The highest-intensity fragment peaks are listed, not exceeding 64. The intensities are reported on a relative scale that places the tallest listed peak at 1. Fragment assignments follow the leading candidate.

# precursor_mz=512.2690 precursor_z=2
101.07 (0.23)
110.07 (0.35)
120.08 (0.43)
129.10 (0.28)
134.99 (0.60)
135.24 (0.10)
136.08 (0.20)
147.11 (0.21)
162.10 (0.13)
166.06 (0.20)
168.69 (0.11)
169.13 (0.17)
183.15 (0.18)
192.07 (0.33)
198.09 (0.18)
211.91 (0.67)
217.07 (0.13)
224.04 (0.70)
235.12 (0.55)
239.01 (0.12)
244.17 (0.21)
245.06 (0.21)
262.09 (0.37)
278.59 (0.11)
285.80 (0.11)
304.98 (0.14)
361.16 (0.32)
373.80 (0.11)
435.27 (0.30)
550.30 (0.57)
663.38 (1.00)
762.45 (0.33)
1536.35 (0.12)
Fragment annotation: 435.27 -> y3; 550.30 -> y4; 663.38 -> y5; 762.45 -> y6; 262.09 -> b2; 361.16 -> b3; 198.09 -> b2-CH4SO; 245.06 -> b2-NH3; 120.08 -> Imm-F
Possible identities: {"M[Oxidation]NVIDFLR": "confident"}
Modifications: oxidation on M1
Chemical formula: C45H74N12O13S
Share of listed intensity explained: 38%
Cleavages seen: 4 of 7
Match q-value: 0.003
Protein match: Tyrosine--tRNA ligase 1 (tyrS1, P22326)
Location: 131-138
Organism: Bacillus subtilis
Neutral mass: 1022.523 Da
Residues whose order the peaks leave open: M1-N2, F6-R8

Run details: This one is from Bacillus subtilis subsp. subtilis str. 168. The proteins were cleaved with trypsin. For these measurements the instrument was Q Exactive.